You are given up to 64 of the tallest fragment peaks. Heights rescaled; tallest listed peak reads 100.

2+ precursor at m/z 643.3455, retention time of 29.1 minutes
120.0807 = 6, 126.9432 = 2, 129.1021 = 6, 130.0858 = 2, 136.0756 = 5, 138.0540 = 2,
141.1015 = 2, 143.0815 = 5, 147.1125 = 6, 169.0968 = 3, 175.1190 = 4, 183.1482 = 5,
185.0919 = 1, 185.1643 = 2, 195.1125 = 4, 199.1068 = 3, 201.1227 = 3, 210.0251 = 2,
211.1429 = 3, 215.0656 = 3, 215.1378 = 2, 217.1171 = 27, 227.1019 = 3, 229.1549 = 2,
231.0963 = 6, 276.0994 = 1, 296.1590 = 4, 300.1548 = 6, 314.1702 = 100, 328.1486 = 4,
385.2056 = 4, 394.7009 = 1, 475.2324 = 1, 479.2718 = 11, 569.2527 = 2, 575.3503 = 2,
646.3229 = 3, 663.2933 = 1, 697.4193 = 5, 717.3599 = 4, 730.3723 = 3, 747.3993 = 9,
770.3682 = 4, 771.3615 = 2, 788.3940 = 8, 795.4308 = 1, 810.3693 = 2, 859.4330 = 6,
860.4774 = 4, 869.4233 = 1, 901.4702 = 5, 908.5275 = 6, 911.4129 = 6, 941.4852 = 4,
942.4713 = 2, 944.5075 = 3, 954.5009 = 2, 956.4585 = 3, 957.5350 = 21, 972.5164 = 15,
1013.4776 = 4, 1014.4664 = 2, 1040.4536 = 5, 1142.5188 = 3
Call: M[Oxidation]QKEIAALAPPT
Estimated confidence: confident
Modified residues: oxidation on M1 | Theoretical neutral mass: 1284.6748 Da | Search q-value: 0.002 | Neutral mass: 1284.676 Da | Cleavage: one end was not made by the enzyme | Stretches of unproven order: M1-Q2, K3-I5, P11-T12
Labelled peaks: [(141.1015, "internal AP-28"), (143.0815, "internal AA"), (169.0968, "internal AP"), (195.1125, "internal PP"), (199.1068, "y2-18"), (217.1171, "y2"), (276.0994, "b2"), (296.1590, "y3-18"), (314.1702, "y3"), (385.2056, "y4"), (394.7009, "b7(2+)"), (646.3229, "b5"), (717.3599, "b6"), (771.3615, "b7-17"), (788.3940, "b7"), (901.4702, "b8"), (954.5009, "b9-18"), (972.5164, "b9")]

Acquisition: enzyme=trypsin. The technique used to fragment the peptides was HCD.